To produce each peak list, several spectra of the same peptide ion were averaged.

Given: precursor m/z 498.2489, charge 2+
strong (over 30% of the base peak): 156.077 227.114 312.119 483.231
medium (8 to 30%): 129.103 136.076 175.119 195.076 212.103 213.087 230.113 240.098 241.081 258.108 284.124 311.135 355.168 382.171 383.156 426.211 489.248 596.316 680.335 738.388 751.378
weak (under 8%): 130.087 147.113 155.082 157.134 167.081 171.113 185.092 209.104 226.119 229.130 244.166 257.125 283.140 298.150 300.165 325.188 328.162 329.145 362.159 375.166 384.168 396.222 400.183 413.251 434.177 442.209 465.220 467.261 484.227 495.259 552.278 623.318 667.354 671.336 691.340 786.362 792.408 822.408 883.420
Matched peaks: 156.08 = y1 | 171.11 = LG internal | 209.10 = y2-H2O | 227.11 = y2 | 230.11 = a2 | 240.10 = b2-H2O | 241.08 = b2-NH3 | 257.13 = GAGA internal | 258.11 = b2 | 298.15 = y3 | 311.14 = b3-H2O | 312.12 = b3-NH3 | 329.15 = b3 | 382.17 = b4-H2O | 383.16 = b4-NH3 | 400.18 = b4 | 426.21 = y5 | 483.23 = y6 | 484.23 = y6 M+1 | 489.25 = prec-H2O 2+ | 495.26 = b5-H2O | 552.28 = b6-H2O | 596.32 = y7 | 623.32 = b7-H2O | 667.35 = y8 | 680.34 = b8-H2O | 738.39 = y9 | 751.38 = b9-H2O | 822.41 = b10-H2O
Top hit: QEAALGAGAAH (confidence 99%)
Mods: none
Calculated mass: 994.4832 Da
Bond coverage: 8 of 10
Source protein: Acetate kinase (ackA, P0A6A3)
Species: Escherichia coli
Order not shown by the fragments: Q1-E2, A7-G8

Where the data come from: Biological source: Escherichia coli. Ion dissociation was performed by HCD.